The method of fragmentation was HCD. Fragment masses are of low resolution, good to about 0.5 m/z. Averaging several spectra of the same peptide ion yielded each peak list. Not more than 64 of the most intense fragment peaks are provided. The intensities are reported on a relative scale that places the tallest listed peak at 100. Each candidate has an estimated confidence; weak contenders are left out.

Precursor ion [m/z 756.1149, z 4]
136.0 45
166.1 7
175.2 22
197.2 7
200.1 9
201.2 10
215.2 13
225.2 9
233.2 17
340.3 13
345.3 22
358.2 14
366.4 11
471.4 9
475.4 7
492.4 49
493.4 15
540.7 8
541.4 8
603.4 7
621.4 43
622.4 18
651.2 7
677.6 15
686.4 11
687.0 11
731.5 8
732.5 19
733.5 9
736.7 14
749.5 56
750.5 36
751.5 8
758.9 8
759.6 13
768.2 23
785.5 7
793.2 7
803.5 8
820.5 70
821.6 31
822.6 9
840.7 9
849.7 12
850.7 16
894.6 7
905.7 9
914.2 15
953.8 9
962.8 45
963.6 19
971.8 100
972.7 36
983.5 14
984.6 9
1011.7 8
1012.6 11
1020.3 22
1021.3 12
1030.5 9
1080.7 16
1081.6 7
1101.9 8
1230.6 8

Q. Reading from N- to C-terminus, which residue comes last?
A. R, arginine.

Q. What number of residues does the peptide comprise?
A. 25 residues long.

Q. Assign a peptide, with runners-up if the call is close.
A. ELDILQTVHHNAYYEDPYAQEFGIR, probability 0.99

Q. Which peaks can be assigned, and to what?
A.
m/z 971.8: b16^2
m/z 820.5: y7
m/z 749.5: y6
m/z 492.4: y4
m/z 962.8: b16-H2O^2
m/z 136.0: immonium Y
m/z 621.4: y5
m/z 821.6: y7 isotope
m/z 768.2: b13^2
m/z 345.3: y3
m/z 1020.3: b17^2
m/z 175.2: y1
m/z 732.5: y6-NH3
m/z 622.4: y5 isotope
m/z 1080.7: y9
m/z 493.4: y4 isotope
m/z 677.6: b12-H2O^2
m/z 914.2: b15^2
m/z 358.2: b3
m/z 983.5: y8
m/z 340.3: b3-H2O
m/z 215.2: a2
m/z 849.7: b14^2
m/z 686.4: b12^2
m/z 984.6: y8 isotope
m/z 840.7: b14-H2O^2
m/z 733.5: y6-NH3 isotope
m/z 471.4: b4
m/z 225.2: b2-H2O
m/z 1101.9: b18^2
m/z 803.5: y7-NH3
m/z 785.5: a7
m/z 1081.6: y9 isotope
m/z 651.2: b11^2
m/z 603.4: y5-H2O
m/z 894.6: b8-H2O
m/z 475.4: y4-NH3

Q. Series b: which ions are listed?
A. b3, b4, b11, b12, b13, b14, b15, b16, b17 and b18.

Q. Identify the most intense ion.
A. What appears at m/z 971.8 is b16^2, namely the first 16 residues (ELDILQTVHHNAYYED), charge 2+.